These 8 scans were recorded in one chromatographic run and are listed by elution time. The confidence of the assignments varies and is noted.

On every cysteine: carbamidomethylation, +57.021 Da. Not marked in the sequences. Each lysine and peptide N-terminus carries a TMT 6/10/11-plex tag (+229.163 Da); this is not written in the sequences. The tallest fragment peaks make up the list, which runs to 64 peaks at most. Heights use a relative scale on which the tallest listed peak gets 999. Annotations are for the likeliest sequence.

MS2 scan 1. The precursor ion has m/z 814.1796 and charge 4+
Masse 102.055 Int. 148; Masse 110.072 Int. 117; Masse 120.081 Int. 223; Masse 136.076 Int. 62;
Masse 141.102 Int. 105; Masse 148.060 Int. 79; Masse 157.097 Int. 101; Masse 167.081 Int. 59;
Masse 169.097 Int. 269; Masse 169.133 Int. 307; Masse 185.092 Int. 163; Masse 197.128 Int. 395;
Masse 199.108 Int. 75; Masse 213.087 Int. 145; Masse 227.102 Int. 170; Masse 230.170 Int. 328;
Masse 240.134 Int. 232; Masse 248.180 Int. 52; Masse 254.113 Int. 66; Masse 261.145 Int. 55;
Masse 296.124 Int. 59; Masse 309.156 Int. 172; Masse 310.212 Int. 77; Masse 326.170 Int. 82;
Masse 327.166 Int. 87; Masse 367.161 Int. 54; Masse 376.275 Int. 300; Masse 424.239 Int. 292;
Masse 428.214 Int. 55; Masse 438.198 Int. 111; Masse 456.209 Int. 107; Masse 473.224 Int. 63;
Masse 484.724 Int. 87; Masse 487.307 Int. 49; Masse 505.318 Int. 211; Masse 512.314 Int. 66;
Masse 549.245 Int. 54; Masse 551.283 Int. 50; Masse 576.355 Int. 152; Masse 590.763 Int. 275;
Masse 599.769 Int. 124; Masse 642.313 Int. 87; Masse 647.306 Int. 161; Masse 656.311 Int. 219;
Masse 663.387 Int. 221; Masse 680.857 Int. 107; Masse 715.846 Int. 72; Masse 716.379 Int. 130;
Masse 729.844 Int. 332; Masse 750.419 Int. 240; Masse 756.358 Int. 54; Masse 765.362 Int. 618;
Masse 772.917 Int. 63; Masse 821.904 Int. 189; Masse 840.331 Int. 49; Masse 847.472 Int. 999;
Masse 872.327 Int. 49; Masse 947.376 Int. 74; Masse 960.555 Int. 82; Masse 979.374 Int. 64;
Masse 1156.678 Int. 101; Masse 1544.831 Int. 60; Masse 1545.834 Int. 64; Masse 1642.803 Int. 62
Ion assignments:
102.055,immonium E
120.081,immonium F
141.102,PA-CO internal
157.097,PS-CO internal
167.081,PS-H2O internal
169.097,PA internal
169.133,PV-CO internal
185.092,PS internal
197.128,PV internal
199.108,EP-CO internal
227.102,EP internal
230.170,intact tag
240.134,PAA internal
310.212,PVI internal
326.170,EPV internal
327.166,PAAS internal
376.275,y1
424.239,y6++
456.209,PAASE internal
484.724,b7++
487.307,y2-H2O
505.318,y2
512.314,b3-H2O
549.245,b8++
576.355,y3
590.763,b9-H2O++
599.769,b9++
647.306,b10-H2O++
656.311,b10++
663.387,y4
680.857,b11-H3PO4++
716.379,b12-H3PO4++
729.844,b11++
750.419,y5
756.358,b12-H2O++
765.362,b12++
772.917,b13-H3PO4++
821.904,b13++
847.472,y6
960.555,y7
1156.678,y9
1544.831,b13-H3PO4
1545.834,b13-H3PO4 isotope
1642.803,b13
Proposed sequence: RGSGS[Phospho]VDETLFALPAASEPVIPSSAEK - toss-up; else RGS[Phospho]GSVDETLFALPAASEPVIPSSAEK - toss-up
The peaks do not settle the modification site.

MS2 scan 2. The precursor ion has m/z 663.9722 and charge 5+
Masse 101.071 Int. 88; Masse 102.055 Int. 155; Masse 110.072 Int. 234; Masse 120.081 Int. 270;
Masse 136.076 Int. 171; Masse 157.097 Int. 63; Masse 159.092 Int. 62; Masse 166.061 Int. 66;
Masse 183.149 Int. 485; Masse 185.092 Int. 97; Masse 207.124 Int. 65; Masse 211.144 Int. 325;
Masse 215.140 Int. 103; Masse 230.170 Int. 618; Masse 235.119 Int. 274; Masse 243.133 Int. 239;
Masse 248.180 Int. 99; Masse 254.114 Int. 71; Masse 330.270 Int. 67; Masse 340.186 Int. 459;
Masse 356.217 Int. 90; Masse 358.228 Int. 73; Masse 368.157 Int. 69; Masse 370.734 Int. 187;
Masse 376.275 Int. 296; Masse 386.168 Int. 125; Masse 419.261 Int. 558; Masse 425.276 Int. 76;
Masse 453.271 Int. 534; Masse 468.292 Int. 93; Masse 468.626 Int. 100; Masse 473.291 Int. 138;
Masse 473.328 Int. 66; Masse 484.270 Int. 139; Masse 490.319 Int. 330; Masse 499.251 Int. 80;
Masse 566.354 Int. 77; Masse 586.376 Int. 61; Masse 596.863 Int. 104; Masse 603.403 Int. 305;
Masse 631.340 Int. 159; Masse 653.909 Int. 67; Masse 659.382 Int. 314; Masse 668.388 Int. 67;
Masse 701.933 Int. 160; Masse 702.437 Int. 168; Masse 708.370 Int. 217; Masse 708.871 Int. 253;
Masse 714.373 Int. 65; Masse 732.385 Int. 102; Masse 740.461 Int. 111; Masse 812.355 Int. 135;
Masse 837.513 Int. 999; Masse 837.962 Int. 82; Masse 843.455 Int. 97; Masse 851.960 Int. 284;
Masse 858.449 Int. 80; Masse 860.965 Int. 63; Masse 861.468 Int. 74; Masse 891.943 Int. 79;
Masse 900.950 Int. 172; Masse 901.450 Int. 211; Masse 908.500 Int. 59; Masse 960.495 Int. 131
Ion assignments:
101.071,immonium Q
102.055,immonium E
110.072,immonium H
120.081,immonium F
157.097,PS-CO internal
183.149,IP-CO internal
185.092,PS internal
207.124,PH-CO internal
211.144,IP internal
215.140,TI internal
230.170,intact tag
235.119,PH internal
243.133,IE internal
340.186,PIE internal
356.217,IEL internal
358.228,b1
370.734,y4++
376.275,y1
386.168,PSSN internal
419.261,y5++
453.271,IPIE internal
468.292,y10+++
468.626,y10+++ isotope
473.291,y2-NH3
484.270,b3-H3PO4
490.319,y2
499.251,PSSNI internal
566.354,PIELI internal
586.376,y3-NH3
596.863,y8++
603.403,y3
631.340,b4-H3PO4
659.382,b8-H3PO4++
701.933,y10++
702.437,y10++ isotope
708.370,b8++
708.871,b8++ isotope
732.385,b5-H3PO4
740.461,y4
812.355,b5-H2O
837.513,y5
851.960,b12-H3PO4++
891.943,b12-H2O++
900.950,b12++
901.450,b12++ isotope
908.500,b13-H3PO4++
960.495,b7-H3PO4
Proposed sequence: QGS[Phospho]FTIDKPSSNIPIELIPHINK - near certain

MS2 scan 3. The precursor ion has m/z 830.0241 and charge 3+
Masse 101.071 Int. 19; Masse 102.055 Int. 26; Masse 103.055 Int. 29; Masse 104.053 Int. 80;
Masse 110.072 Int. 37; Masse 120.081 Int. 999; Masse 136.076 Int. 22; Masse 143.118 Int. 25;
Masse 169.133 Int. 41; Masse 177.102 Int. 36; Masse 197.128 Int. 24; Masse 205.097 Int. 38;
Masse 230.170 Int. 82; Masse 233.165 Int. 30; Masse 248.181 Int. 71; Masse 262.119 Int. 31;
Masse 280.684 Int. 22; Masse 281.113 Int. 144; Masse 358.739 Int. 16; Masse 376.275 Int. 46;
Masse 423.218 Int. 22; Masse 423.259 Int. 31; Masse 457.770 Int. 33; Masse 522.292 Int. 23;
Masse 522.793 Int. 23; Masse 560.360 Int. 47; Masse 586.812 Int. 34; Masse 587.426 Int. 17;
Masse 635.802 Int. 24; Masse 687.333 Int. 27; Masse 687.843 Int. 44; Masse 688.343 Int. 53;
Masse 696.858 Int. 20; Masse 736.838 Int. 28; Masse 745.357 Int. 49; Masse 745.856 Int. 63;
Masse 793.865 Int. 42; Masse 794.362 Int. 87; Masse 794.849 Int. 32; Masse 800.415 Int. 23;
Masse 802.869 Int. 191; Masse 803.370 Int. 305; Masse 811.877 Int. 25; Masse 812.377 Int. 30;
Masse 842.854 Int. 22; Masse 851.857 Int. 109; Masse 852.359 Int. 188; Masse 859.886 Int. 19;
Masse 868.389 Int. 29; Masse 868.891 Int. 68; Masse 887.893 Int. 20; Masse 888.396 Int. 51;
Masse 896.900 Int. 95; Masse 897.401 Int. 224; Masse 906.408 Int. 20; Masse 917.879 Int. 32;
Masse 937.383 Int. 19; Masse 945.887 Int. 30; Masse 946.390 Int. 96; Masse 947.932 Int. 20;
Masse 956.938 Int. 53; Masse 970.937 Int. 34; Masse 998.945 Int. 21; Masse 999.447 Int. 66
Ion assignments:
102.055,immonium E
104.053,immonium M
120.081,immonium F
177.102,GF-CO internal
205.097,GF internal
230.170,intact tag
262.119,GFG internal
281.113,y2
358.739,b2++
423.259,b3++
457.770,b4-H3PO4++
522.292,b5-H3PO4++
522.793,b5-H3PO4++ isotope
586.812,b6-H3PO4++
587.426,b1
635.802,b6++
687.843,b8-H3PO4++
688.343,b8-H3PO4++ isotope
736.838,b8++
745.357,b9-H3PO4++
745.856,b9-H3PO4++ isotope
802.869,b10-H3PO4++
803.370,b10-H3PO4++ isotope
842.854,b10-H2O++
851.857,b10++
852.359,b10++ isotope
868.389,b11-H3PO4++
896.900,b12-H3PO4++
937.383,b12-NH3++
945.887,b12++
998.945,b14-H3PO4++
Proposed sequence: KEES[Phospho]EESDDDMGFGLFD - near certain

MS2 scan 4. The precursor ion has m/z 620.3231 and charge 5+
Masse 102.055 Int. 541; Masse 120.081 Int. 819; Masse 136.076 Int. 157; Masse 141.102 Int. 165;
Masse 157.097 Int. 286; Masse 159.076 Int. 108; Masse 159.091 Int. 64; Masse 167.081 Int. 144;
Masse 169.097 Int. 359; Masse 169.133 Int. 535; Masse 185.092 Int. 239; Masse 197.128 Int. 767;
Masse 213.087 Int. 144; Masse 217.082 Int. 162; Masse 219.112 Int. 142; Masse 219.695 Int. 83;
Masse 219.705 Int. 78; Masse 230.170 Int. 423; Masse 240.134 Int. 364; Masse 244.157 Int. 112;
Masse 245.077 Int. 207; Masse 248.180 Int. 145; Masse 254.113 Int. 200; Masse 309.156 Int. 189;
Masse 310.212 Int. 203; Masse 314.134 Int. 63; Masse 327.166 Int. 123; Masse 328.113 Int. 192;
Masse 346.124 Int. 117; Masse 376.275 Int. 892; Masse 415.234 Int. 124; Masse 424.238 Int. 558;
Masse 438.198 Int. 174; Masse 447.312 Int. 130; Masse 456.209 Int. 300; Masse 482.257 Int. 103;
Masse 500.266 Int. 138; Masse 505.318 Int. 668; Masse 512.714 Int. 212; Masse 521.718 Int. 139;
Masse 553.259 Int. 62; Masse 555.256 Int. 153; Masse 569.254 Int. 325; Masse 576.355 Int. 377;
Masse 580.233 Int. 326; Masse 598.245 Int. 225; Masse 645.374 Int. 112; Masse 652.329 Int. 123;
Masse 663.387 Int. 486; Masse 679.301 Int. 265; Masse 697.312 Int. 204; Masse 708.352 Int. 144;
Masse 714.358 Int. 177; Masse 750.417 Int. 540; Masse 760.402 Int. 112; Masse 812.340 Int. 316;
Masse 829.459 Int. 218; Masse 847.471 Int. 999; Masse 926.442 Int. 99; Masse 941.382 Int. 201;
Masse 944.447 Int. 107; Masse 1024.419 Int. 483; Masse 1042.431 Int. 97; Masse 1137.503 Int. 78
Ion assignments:
102.055,immonium E
120.081,immonium F
141.102,PA-CO internal
157.097,PS-CO internal
159.076,AS internal
167.081,PS-H2O internal
169.097,PA internal
169.133,PV-CO internal
185.092,PS internal
197.128,PV internal
217.082,SE internal
219.112,FA internal
230.170,intact tag
240.134,PAA internal
244.157,y2-H2O++
245.077,DE internal
310.212,PVI internal
314.134,SEP internal
327.166,PAAS internal
328.113,DET-H2O internal
346.124,DET internal
376.275,y1
415.234,y6-H2O++
424.238,y6++
456.209,PAASE internal
500.266,b4-H3PO4
505.318,y2
553.259,PAASEP internal
576.355,y3
580.233,b4-H2O
598.245,b4
645.374,y4-H2O
663.387,y4
679.301,b5-H2O
697.312,b5
714.358,b6-H3PO4
750.417,y5
812.340,b6
829.459,y6-H2O
847.471,y6
941.382,b7
944.447,b8-H3PO4
1024.419,b8-H2O
1042.431,b8
1137.503,b9-H2O
Proposed sequence: GS[Phospho]GSVDETLFALPAASEPVIPSSAEK - very likely

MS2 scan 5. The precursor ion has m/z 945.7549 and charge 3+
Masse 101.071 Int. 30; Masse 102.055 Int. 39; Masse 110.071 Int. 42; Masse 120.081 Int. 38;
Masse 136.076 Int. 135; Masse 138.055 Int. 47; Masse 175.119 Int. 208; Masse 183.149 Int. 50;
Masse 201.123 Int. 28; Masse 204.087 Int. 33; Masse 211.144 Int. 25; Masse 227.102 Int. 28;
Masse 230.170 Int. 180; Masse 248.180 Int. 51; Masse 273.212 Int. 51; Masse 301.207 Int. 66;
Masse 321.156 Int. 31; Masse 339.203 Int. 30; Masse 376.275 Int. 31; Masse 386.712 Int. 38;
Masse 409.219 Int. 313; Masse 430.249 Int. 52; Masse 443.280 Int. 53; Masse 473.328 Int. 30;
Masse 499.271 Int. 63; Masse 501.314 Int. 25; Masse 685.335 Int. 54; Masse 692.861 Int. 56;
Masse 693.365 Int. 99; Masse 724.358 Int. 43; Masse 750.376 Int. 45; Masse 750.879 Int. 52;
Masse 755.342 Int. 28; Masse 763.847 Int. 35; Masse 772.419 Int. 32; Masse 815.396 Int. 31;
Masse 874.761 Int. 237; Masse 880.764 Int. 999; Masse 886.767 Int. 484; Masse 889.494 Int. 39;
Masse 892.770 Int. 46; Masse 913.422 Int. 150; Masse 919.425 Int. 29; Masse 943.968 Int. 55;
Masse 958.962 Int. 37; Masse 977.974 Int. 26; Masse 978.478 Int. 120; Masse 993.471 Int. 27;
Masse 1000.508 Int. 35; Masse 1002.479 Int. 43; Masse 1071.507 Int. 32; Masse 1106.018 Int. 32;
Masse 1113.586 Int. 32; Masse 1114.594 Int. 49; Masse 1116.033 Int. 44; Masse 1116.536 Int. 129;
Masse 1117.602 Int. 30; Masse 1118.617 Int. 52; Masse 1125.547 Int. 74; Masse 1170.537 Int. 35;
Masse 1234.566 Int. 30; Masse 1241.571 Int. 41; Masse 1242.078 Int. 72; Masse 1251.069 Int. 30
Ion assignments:
102.055,immonium E
136.076,immonium Y
175.119,y1
230.170,intact tag
273.212,a1
301.207,b1
321.156,y2-NH3
409.219,y3
430.249,b2
499.271,b3-H3PO4
685.335,b5-H3PO4
692.861,y11++
724.358,y6
750.376,y12++
750.879,y12++ isotope
977.974,y17-H3PO4++
1000.508,y8
1113.586,y9
Proposed sequence: AES[Phospho]ADS[Phospho]LGSEDRDLLYSIDAYR - toss-up; else AES[Phospho]ADSLGS[Phospho]EDRDLLYSIDAYR - long shot
The peaks do not settle the modification site.

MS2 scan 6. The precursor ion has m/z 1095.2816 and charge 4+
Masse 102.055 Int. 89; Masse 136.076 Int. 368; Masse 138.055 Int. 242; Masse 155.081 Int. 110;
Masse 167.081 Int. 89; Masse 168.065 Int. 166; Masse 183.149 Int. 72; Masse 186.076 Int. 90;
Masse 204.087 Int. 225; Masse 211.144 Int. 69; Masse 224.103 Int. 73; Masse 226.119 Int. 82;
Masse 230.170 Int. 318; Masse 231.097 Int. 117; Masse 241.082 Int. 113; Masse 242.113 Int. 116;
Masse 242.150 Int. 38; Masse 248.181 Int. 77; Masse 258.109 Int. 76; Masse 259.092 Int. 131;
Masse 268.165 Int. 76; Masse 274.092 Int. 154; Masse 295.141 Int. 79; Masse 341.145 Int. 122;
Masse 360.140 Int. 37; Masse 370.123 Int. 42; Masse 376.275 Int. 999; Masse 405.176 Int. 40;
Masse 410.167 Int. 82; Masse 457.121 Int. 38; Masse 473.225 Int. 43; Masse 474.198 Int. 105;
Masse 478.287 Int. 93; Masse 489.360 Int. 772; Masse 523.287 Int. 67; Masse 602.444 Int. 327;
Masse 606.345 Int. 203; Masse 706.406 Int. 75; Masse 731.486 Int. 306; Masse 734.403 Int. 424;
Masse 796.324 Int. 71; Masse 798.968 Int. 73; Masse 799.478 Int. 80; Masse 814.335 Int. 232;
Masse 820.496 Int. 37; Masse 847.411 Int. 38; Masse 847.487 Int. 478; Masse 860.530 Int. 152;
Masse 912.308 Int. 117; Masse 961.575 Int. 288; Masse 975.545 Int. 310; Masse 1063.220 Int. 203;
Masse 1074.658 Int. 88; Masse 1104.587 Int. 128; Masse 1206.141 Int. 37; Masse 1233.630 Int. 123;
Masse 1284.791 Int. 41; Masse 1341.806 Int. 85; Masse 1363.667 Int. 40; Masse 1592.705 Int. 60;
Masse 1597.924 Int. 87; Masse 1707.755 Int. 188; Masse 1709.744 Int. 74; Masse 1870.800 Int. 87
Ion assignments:
102.055,immonium E
136.076,immonium Y
155.081,PG internal
183.149,PL-CO internal
211.144,PL internal
224.103,PGS-H2O internal
226.119,PQ internal
230.170,intact tag
231.097,TE internal
241.082,EE-H2O internal
242.113,PGS internal
242.150,QI internal
258.109,QE internal
259.092,EE internal
268.165,GPL internal
341.145,PQD internal
360.140,TEE internal
376.275,y1
405.176,YPGS internal
473.225,LTEE internal
478.287,b2
489.360,y2
523.287,PSAGPL internal
602.444,y3
606.345,b3
706.406,a4
731.486,y4
734.403,b4
798.968,y13++
847.487,b5
860.530,y5
961.575,y6
975.545,b6
1074.658,y7
1104.587,b7
1233.630,b8
1284.791,y9
1341.806,y10
1707.755,b12
Proposed sequence: TFQQIQEEEDDDYPGSYS[Phospho]PQDPSAGPLLTEELIK - likely; else TFQQIQEEEDDDYPGS[Phospho]YSPQDPSAGPLLTEELIK - long shot; else TFQQIQEEEDDDYPGSY[Phospho]SPQDPSAGPLLTEELIK - long shot
The peaks do not settle the modification site.

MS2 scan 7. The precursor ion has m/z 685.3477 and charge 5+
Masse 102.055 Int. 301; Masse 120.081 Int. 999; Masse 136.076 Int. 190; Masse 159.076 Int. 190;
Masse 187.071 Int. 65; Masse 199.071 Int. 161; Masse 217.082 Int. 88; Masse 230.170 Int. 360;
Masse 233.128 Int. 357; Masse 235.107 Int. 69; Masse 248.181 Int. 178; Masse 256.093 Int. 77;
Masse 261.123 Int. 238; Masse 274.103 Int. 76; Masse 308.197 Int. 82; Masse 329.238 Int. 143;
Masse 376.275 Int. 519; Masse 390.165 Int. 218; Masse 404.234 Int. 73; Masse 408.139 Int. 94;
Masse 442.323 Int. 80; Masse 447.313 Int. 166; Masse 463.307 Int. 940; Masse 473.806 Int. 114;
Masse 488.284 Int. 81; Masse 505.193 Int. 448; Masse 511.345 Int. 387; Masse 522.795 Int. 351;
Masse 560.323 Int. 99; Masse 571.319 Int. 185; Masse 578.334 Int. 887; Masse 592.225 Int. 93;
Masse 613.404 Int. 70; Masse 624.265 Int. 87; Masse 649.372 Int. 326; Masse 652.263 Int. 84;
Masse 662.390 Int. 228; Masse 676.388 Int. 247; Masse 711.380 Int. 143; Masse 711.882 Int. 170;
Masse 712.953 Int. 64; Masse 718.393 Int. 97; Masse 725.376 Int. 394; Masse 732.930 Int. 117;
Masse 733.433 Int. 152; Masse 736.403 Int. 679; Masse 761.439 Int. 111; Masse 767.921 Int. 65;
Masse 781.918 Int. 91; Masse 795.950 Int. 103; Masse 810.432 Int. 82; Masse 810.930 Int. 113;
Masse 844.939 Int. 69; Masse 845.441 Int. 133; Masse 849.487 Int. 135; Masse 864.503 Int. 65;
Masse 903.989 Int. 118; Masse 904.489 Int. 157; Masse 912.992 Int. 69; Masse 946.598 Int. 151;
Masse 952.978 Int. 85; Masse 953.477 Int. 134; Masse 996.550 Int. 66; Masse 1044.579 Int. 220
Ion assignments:
102.055,immonium E
120.081,immonium F
136.076,immonium Y
159.076,SA internal
187.071,AD internal
199.071,SE-H2O internal
217.082,SE internal
230.170,intact tag
233.128,PY-CO internal
256.093,GSE-H2O internal
261.123,PY internal
274.103,GSE internal
308.197,PPL internal
329.238,b1
376.275,y1
390.165,PYE internal
408.139,YED internal
442.323,b2
463.307,y2
488.284,b6++
505.193,PYED internal
511.345,b3-H3PO4
522.795,b7-H3PO4++
560.323,y3-H2O
571.319,b8-H3PO4++
578.334,y3
649.372,y4
652.263,PYEDF internal
676.388,b10-H3PO4++
718.393,y5-H2O
725.376,b10++
732.930,b11-H3PO4++
733.433,b11-H3PO4++ isotope
736.403,y5
761.439,b12-H3PO4++
781.918,b11++
810.432,b12++
810.930,b12++ isotope
844.939,b13-H2O++
845.441,b13-H2O++ isotope
849.487,y6
912.992,b15-H3PO4++
952.978,b15-H2O++
953.477,b15-NH3++
996.550,y7
1044.579,b7-H3PO4
Proposed sequence: VLS[Phospho]PLRS[Phospho]PPLLGSESPYEDFLSADSK - near certain

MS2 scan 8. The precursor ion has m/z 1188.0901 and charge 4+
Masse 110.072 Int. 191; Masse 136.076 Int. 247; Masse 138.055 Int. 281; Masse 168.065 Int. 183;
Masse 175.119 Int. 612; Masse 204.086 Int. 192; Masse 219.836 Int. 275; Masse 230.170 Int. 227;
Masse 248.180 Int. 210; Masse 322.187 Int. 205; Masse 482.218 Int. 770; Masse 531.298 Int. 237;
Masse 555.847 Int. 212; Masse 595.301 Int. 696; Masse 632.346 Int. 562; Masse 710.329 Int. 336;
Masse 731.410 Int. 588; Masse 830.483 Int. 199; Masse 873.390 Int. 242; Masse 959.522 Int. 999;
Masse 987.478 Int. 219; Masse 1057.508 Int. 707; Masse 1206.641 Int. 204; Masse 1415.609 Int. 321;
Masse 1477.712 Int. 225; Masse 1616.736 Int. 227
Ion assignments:
110.072,immonium H
136.076,immonium Y
175.119,y1
230.170,intact tag
322.187,y2
482.218,y3
531.298,b3
595.301,y4
632.346,b4
710.329,y5
731.410,b5
830.483,b6
873.390,y6
959.522,b7
1057.508,y8
1415.609,y11
1477.712,b25-NH3++
Proposed sequence: VSDTVVEPYNATLSVHQLVENTDETYSIDNEALYDICFR - very likely

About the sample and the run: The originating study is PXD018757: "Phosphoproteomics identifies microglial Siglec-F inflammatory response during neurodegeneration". Sample organism: Mus musculus. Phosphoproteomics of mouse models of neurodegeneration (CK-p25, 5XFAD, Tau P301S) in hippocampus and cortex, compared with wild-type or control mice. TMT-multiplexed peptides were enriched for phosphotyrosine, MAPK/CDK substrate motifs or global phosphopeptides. Conditions of this sample: method: TMT labelled, phosphopeptide enrichment, LC-MS/MS. The proteins underwent trypsin digestion. Fragment ions were generated by HCD.